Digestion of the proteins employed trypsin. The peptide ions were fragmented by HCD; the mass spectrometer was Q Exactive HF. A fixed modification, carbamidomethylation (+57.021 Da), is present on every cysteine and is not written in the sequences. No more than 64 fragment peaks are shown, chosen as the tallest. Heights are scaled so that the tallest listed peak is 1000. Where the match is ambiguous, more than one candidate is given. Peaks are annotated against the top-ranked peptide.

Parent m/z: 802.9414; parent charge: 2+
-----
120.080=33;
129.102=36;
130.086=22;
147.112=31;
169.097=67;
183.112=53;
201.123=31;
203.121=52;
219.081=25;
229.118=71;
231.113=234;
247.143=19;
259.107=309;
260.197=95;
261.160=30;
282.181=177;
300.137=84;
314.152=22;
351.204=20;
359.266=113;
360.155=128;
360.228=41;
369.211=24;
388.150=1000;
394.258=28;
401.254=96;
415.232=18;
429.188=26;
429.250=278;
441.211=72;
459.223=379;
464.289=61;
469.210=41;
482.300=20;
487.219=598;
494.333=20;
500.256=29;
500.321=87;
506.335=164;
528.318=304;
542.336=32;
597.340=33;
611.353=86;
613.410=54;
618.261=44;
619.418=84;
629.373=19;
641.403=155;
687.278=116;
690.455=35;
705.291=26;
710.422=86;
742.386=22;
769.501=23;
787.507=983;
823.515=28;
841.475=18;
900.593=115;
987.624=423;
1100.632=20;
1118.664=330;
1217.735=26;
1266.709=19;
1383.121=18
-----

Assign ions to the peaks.
- y1, 147.11
- y2, 260.20
- y3, 359.27
- y4, 506.34
- y5, 619.42
- y6, 690.46
- y7, 787.51
- y7^2+, 394.26
- y8, 900.59
- y9, 987.62
- y10, 1118.66
- y11, 1217.74
- b2, 259.11
- b3, 388.15
- b4, 487.22
- b5, 618.26
- b6, 705.29
- y1-H2O, 129.10
- y1-NH3, 130.09
- b4-H2O, 469.21
- b6-H2O, 687.28
- a2, 231.11
- a3, 360.16
- a4, 459.22
- PA internal, 169.10
- SI-H2O internal, 183.11
- SI internal, 201.12
- MS internal, 219.08
- EV internal, 229.12
- FV internal, 247.14
- LF internal, 261.16
- IPA internal, 282.18
- LFV internal, 360.23
- SIPA internal, 369.21
- PALF internal, 429.25
- PALFV internal, 528.32
- PALFVL internal, 641.40
- immonium F, 120.08

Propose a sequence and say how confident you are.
{"(pyro)-QFEVMSIPALFVLK": 0.99}

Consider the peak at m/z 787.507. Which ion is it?
Peak at m/z 787.507, assigned y7: the last 7 residues (PALFVLK), charge 1+.